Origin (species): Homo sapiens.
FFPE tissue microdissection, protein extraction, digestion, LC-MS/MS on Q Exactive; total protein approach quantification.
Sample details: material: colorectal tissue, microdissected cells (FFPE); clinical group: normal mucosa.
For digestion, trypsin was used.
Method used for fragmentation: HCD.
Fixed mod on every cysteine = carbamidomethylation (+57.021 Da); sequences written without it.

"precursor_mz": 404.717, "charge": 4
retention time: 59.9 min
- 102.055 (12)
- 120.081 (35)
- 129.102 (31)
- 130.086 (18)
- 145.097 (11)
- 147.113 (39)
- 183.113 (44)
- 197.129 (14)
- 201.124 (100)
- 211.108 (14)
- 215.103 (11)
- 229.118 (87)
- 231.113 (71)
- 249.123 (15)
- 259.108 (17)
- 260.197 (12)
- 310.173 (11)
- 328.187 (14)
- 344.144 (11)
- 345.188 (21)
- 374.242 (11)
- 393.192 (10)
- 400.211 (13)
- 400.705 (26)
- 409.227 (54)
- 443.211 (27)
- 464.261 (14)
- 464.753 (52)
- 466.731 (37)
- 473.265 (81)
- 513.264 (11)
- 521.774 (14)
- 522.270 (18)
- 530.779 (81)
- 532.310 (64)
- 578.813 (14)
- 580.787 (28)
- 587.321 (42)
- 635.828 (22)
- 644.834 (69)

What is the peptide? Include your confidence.
VEVDLDQTQRERK
Est. probability: 99%

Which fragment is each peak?
E immonium	102.055
y1-H2O	129.102
y1-NH3	130.086
y1	147.113
a2	201.124
b2-H2O	211.108
internal-VD	215.103
b2	229.118
b3-H2O	310.173
b3	328.187
internal-EVD	344.144
parent-H2O 4+	400.211
b4	443.211
y7-H2O 2+	464.261
y7-NH3 2+	464.753
y7 2+	473.265
y8-H2O 2+	521.774
y8-NH3 2+	522.270
y8 2+	530.779
y9-NH3 2+	578.813
y9 2+	587.321
y10-H2O 2+	635.828
y10 2+	644.834

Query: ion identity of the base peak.
The identity of the m/z 201.124 peak is a2: the first 2 residues (VE), charge 1+, minus CO.